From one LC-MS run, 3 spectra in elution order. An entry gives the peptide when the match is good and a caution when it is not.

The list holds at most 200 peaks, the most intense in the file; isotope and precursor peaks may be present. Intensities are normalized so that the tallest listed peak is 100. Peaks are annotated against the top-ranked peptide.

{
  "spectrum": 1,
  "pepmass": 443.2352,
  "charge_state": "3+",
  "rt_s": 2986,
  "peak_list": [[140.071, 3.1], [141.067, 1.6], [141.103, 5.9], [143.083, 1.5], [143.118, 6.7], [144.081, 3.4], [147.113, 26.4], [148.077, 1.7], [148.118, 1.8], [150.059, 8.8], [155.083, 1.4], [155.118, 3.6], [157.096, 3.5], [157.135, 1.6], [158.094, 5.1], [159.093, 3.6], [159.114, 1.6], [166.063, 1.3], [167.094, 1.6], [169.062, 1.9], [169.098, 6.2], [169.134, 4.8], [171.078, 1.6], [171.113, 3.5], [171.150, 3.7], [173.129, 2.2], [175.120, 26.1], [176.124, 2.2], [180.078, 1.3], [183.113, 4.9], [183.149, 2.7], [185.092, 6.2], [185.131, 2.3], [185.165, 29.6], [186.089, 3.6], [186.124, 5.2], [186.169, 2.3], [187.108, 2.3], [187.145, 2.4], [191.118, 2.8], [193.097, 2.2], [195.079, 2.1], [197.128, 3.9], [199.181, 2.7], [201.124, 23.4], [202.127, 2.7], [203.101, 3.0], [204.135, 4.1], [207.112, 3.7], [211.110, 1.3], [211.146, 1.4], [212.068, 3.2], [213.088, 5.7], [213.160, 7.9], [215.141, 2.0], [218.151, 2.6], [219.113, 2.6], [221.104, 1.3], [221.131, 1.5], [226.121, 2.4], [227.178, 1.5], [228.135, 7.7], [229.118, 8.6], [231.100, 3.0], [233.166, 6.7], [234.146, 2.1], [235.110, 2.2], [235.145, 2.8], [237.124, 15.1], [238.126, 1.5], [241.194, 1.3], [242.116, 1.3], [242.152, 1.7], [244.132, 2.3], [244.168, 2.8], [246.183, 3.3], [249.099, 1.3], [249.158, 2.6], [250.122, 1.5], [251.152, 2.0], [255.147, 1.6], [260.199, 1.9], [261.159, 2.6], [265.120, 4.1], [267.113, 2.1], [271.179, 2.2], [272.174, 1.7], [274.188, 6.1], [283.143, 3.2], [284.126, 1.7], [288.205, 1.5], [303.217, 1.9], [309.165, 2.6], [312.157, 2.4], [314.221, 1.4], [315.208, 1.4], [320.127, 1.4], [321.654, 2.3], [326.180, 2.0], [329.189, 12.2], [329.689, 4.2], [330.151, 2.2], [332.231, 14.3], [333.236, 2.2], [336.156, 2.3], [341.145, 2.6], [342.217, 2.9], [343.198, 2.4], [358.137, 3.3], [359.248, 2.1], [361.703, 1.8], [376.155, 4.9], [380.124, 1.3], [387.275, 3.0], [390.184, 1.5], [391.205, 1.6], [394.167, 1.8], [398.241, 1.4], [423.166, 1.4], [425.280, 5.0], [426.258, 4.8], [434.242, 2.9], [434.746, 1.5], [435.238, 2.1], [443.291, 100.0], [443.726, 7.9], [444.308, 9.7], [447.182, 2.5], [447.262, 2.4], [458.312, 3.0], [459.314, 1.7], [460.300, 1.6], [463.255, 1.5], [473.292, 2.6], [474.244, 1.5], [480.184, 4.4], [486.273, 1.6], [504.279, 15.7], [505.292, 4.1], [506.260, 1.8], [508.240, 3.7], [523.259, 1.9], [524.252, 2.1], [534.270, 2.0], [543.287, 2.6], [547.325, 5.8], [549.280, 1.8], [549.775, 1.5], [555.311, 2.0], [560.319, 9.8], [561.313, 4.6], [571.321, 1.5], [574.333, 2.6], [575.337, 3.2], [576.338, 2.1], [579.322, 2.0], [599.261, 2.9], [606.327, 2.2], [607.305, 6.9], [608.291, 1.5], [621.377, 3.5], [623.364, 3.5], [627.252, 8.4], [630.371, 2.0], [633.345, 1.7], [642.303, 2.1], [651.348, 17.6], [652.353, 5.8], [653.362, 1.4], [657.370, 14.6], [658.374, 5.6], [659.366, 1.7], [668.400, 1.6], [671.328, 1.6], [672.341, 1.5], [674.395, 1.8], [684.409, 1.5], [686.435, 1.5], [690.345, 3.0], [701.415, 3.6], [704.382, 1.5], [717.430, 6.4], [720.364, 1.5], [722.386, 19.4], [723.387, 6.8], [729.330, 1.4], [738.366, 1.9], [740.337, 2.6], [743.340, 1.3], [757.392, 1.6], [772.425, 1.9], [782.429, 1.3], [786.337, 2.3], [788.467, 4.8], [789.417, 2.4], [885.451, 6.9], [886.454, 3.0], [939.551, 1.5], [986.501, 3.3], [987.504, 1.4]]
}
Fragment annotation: 185.17 [a2]; 186.12 [y1-H2O]; 186.17 [a2 M+1]; 187.11 [y1-NH3]; 204.14 [y1]; 213.16 [b2]; 244.13 [y4-NH3^2]; 314.22 [y2-H2O]; 315.21 [y2-NH3]; 320.13 [FGD internal]; 326.18 [y5^2]; 332.23 [y2]; 333.24 [y2 M+1]; 336.16 [TYA internal]; 447.26 [y3]; 486.27 [y4-H2O]; 504.28 [y4]; 633.35 [y5-H2O]; 651.35 [y5]; 652.35 [y5 M+1]; 653.36 [y5 M+2]; 704.38 [y6-H2O]; 722.39 [y6]; 723.39 [y6 M+1]; 885.45 [y7]; 886.45 [y7 M+1]; 986.50 [y8]; 987.50 [y8 M+1]
Assignment: LVETYAFGDKK[Carbamidomethyl], 0.55; LVETYAFGDK[Carbamidomethyl]K, 0.20
Too few site-determining ions to place the modification firmly.

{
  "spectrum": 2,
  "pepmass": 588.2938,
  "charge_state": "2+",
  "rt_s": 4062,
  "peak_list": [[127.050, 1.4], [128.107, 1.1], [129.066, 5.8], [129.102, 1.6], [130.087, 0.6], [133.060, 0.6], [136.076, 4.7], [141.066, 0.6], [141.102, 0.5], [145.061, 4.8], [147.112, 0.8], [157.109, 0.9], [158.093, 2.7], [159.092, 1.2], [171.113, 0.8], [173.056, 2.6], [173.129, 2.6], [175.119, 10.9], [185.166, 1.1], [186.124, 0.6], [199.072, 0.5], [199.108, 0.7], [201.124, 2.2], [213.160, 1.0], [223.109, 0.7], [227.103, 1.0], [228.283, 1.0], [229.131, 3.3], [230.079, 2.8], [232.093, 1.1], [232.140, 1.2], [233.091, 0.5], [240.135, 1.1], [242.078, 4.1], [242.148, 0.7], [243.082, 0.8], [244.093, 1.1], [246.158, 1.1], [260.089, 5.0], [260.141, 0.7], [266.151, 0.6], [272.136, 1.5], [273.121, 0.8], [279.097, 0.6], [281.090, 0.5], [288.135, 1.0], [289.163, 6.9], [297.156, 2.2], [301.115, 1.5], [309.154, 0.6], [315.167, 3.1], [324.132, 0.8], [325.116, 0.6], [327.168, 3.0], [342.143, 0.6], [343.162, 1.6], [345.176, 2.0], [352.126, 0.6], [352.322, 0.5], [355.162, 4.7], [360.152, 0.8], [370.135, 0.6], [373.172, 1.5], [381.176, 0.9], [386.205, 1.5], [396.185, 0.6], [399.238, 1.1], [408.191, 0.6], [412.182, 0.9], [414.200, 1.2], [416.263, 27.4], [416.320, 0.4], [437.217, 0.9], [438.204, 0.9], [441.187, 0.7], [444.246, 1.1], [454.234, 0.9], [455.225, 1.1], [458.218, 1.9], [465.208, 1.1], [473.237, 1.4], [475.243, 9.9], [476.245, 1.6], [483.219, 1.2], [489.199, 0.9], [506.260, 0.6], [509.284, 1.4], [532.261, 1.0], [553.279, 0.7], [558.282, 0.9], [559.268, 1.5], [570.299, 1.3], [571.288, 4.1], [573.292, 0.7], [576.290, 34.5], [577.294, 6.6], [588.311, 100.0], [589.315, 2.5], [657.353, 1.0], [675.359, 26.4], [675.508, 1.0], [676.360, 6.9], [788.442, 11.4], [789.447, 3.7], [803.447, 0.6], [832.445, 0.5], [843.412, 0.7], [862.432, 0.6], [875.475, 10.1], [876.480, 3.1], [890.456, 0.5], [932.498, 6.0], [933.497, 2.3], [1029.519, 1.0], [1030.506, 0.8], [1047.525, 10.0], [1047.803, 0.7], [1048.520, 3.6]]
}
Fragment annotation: 127.05 [GS-H2O internal]; 129.07 [b2]; 145.06 [GS internal]; 157.11 [y1-H2O]; 158.09 [y1-NH3]; 159.09 [imm. W]; 173.06 [N[Deamidated]G internal]; 173.13 [SL-CO internal]; 175.12 [y1]; 185.17 [LV-CO internal]; 201.12 [SL internal]; 213.16 [LV internal]; 232.14 [y2]; 242.08 [N[Deamidated]GS-H2O internal]; 243.08 [N[Deamidated]GS-H2O internal M+1]; 244.09 [b3]; 260.09 [N[Deamidated]GS internal]; 260.14 [TW-CO internal]; 272.14 [y3-NH3]; 273.12 [a4]; 288.14 [TW internal]; 289.16 [y3]; 301.12 [b4]; 370.14 [b5-H2O]; 373.17 [N[Deamidated]GSL internal]; 458.22 [y4-NH3]; 475.24 [y4]; 476.25 [y4 M+1]; 483.22 [b6-H2O]; 558.28 [y5-H2O]; 559.27 [y5-NH3]; 576.29 [y5]; 577.29 [y5 M+1]; 657.35 [y6-H2O]; 675.36 [y6]; 676.36 [y6 M+1]; 788.44 [y7]; 789.45 [y7 M+1]; 875.48 [y8]; 876.48 [y8 M+1]; 932.50 [y9]; 933.50 [y9 M+1]; 1029.52 [y10-H2O]; 1030.51 [y10-NH3]; 1047.53 [y10]; 1048.52 [y10 M+1]
Assignment: GAN[Deamidated]GSLVTWGGR, 0.99
Modified residues: deamidation on N3; Chemical formula: C50H78N16O17; Precursor mass error: -0.0 ppm; Backbone bonds with an ion: 10 of 11; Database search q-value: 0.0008

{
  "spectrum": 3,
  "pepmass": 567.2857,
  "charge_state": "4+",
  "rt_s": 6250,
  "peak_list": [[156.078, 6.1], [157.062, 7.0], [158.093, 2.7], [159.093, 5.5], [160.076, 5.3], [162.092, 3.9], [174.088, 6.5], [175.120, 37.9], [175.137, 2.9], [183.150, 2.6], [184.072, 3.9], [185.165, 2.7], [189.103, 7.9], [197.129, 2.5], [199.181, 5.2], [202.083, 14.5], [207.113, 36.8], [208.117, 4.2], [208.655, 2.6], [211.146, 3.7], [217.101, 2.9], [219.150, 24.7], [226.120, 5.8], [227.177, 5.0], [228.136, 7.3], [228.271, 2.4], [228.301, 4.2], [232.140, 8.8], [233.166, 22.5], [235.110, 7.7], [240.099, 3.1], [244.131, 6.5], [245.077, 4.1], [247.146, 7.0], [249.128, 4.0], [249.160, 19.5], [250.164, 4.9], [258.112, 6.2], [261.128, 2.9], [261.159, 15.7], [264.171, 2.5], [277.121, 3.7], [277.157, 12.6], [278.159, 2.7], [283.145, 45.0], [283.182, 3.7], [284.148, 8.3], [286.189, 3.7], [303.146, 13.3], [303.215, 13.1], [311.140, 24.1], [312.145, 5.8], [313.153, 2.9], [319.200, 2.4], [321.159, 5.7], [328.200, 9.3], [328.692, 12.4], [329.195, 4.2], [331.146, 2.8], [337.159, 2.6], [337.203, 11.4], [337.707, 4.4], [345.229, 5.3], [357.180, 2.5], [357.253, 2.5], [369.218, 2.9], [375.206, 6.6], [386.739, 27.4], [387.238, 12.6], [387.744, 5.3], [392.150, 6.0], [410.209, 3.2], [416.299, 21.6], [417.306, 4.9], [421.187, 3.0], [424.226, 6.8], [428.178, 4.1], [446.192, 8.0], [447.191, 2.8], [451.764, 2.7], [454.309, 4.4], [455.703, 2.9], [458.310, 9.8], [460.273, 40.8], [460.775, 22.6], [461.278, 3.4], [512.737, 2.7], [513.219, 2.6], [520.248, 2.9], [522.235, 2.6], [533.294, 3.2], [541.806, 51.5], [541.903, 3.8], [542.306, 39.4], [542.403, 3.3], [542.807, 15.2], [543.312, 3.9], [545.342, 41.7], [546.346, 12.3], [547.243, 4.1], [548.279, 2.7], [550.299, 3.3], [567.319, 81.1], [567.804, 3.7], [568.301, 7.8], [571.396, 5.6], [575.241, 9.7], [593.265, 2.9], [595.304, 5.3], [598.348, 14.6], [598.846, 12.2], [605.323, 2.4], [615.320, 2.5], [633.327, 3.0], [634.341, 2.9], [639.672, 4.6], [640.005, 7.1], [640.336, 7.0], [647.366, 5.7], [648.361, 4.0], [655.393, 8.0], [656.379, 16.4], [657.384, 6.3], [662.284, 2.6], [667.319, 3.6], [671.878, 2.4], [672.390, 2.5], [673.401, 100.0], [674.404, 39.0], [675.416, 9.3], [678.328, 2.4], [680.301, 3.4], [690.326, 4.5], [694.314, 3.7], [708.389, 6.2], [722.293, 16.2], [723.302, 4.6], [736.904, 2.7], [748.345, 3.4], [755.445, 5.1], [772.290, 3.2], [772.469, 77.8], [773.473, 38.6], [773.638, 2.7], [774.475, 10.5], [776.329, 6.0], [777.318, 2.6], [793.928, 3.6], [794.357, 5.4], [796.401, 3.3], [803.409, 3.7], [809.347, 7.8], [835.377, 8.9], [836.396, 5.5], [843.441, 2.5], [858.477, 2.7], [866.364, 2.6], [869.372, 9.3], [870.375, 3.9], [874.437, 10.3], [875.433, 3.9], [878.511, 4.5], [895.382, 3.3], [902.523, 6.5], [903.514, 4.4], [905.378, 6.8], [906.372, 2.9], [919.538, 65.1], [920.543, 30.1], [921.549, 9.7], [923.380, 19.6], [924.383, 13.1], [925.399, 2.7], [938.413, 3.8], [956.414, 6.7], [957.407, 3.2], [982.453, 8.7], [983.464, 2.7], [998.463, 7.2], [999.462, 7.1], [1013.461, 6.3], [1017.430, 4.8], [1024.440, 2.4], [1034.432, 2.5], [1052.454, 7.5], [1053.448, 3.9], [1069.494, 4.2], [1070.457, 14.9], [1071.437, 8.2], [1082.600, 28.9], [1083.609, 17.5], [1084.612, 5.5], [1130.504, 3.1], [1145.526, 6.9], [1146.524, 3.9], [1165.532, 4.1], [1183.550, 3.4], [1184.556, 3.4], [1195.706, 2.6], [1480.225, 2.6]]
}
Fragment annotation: 158.09 [y1-NH3]; 174.09 [a3]; 175.12 [y1]; 184.07 [b3-H2O]; 202.08 [b3]; 207.11 [SF-CO internal]; 208.12 [SF-CO internal M+1]; 208.66 [y3^2]; 219.15 [FV-CO internal]; 228.14 [VQ internal]; 233.17 [FL-CO internal]; 235.11 [SF internal]; 240.10 [QE-H2O internal]; 244.13 [DK internal]; 245.08 [DE internal]; 247.15 [FV internal]; 249.16 [LY-CO internal]; 250.16 [LY-CO internal M+1]; 258.11 [QE internal]; 261.16 [FL internal]; 264.17 [y4-H2O^2]; 277.12 [EF internal]; 277.16 [LY internal]; 278.16 [LY internal M+1]; 283.15 [YF-CO internal]; 284.15 [YF-CO internal M+1]; 286.19 [y2-NH3]; 303.22 [y2]; 311.14 [YF internal]; 312.15 [YF internal M+1]; 328.20 [y5-H2O^2]; 328.69 [y5-NH3^2]; 329.20 [y5-NH3^2 M+1]; 337.20 [y5^2]; 337.71 [y5^2 M+1]; 357.18 [VQE internal]; 375.21 [FVQ internal]; 386.74 [y6^2]; 387.24 [y6^2 M+1]; 387.74 [y6^2 M+2]; 392.15 [DEF internal]; 410.21 [YFV internal]; 416.30 [y3]; 417.31 [y3 M+1]; 424.23 [FLY internal]; 446.19 [SDKD internal]; 447.19 [SDKD internal M+1]; 451.76 [y7-NH3^2]; 460.27 [y7^2]; 460.78 [y7^2 M+1]; 461.28 [y7^2 M+2]; 533.29 [y8-NH3^2]; 541.81 [y8^2]; 542.31 [y8^2 M+1]; 542.81 [y8^2 M+2]; 543.31 [y8^2 M+3]; 545.34 [y4]; 546.35 [y4 M+1]; 598.35 [y9^2]; 598.85 [y9^2 M+1]; 639.67 [y15^3]; 640.01 [y15^3 M+1]; 640.34 [y15^3 M+2]; 655.39 [y5-H2O]; 656.38 [y5-NH3]; 657.38 [y5-NH3 M+1]; 662.28 [b7-NH3]; 671.88 [y10^2]; 673.40 [y5]; 674.40 [y5 M+1]; 755.45 [y6-NH3]; 772.47 [y6]; 773.47 [y6 M+1]; 774.48 [y6 M+2]; 776.33 [b8-H2O]; 895.38 [a9]; 919.54 [y7]; 920.54 [y7 M+1]; 921.55 [y7 M+2]; 923.38 [b9]; 924.38 [b9 M+1]; 1082.60 [y8]; 1083.61 [y8 M+1]; 1084.61 [y8 M+2]
Assignment: GGSFSDKDEFLYFVQELKR as its M+1 isotope, 0.99
Modified residues: none; Chemical formula: C104H153N25O32; Backbone bonds with an ion: 12 of 18; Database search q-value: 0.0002

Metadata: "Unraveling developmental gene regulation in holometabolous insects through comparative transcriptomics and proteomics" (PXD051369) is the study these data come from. Species of origin: Bombyx mori. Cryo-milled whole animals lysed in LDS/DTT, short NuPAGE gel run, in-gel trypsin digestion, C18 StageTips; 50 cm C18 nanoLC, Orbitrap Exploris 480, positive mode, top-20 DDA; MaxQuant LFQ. The sample: material: whole animal; time: pupa, day 3 post-pupation; stage: pupa. Digestion was done with trypsin. MS instrument: Orbitrap Exploris 480 | fragmentation: HCD.